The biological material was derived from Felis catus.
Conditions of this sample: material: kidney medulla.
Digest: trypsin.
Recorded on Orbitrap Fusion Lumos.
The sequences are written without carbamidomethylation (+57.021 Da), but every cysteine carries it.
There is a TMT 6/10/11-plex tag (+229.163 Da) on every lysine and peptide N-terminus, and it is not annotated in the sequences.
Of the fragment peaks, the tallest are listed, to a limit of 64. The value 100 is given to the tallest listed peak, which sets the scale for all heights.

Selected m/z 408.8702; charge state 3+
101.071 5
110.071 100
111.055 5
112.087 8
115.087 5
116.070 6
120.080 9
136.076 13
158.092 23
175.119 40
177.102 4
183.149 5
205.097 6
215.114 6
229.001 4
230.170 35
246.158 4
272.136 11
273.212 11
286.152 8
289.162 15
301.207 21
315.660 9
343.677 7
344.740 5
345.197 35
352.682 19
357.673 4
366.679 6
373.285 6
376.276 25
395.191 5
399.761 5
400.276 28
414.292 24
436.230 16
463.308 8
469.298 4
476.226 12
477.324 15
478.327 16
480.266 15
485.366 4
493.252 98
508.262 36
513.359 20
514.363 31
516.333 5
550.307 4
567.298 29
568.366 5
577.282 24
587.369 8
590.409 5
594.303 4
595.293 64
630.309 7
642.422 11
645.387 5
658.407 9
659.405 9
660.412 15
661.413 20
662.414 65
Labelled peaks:
175.119,y1
289.162,y3
436.230,y4
493.252,y5
630.309,y6
315.660,y6 2+
345.197,b1
508.262,b2
595.293,b3
366.679,b4 2+
395.191,b5 2+
158.092,y1-NH3
215.114,y2-NH3
272.136,y3-NH3
476.226,y5-NH3
577.282,b3-H2O
357.673,b4-H2O 2+
480.266,a2
567.298,a3
177.102,GF-CO internal
205.097,GF internal
110.071,immonium H
112.087,immonium R-NH3
120.080,immonium F
136.076,immonium Y
230.170,cleaved tag
Likeliest peptide: DYSHGFGGR
Confidence in the match: confident
Other candidates: none close
Modified residues: only the fixed ones
Elemental formula: C51[13C]4H78N15[15N]O16
Calculated monoisotopic mass: 1223.5886 Da
Precursor mass error: +0.1 ppm
Share of listed intensity explained: 58%
Bond coverage: 7 of 8
Source protein: SH3 domain-containing protein (HCLS1, A0ABI7YSE6)
Organism: Felis catus
Neutral mass: 1223.589 Da
Residues the ladder does not order: none